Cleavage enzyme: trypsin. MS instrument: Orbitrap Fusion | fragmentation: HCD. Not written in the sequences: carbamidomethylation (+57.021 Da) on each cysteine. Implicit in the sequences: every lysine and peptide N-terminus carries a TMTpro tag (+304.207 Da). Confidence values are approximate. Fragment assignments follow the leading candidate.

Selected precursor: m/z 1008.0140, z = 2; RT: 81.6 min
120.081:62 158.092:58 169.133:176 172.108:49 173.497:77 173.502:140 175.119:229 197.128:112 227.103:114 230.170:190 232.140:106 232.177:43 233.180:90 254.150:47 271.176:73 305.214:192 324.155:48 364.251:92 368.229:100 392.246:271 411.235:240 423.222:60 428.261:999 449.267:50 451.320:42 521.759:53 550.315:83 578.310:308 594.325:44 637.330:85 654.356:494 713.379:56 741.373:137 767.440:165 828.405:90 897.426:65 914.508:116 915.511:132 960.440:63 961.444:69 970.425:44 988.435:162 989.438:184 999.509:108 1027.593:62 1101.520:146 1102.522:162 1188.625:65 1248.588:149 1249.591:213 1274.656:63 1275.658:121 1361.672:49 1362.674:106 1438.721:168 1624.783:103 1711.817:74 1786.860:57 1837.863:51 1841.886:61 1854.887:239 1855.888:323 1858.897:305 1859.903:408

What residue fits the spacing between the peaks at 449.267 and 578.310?
Gap of 129.043 observed, consistent with residue mass 129.043 for glutamate (E).

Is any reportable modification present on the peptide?
None.

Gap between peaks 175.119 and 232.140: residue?
gap=57.021; residue=glycine (G); residue mass=57.021

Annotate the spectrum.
[(120.08, "Imm-F"), (158.09, "y1-NH3"), (169.13, "PV-CO internal"), (175.12, "y1"), (197.13, "PV internal"), (227.10, "PE internal"), (232.14, "y2"), (254.15, "PVG internal"), (305.21, "intact tag"), (324.16, "PEP internal"), (364.25, "a1"), (392.25, "b1"), (411.24, "y4-NH3"), (423.22, "PEPV internal"), (428.26, "y4"), (449.27, "b2"), (550.32, "a3"), (578.31, "b3"), (637.33, "y6-NH3"), (654.36, "y6"), (713.38, "a4"), (741.37, "b4"), (767.44, "y7"), (828.41, "b5"), (914.51, "y8"), (915.51, "y8 isotope"), (960.44, "a6"), (961.44, "a6 isotope"), (970.43, "b6-H2O"), (988.44, "b6"), (989.44, "b6 isotope"), (999.51, "parent-NH3++"), (1027.59, "y9"), (1101.52, "b7"), (1102.52, "b7 isotope"), (1248.59, "b8"), (1249.59, "b8 isotope"), (1274.66, "y11"), (1361.67, "b9")]

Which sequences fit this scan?
SGEYSCIFLPEPVGR
Certainty: 99%

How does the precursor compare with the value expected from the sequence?
m/z calculated: 1008.0150. Resulting error: -1.0 ppm.

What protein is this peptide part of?
Basigin (Bsg, P26453), residues 198 to 212.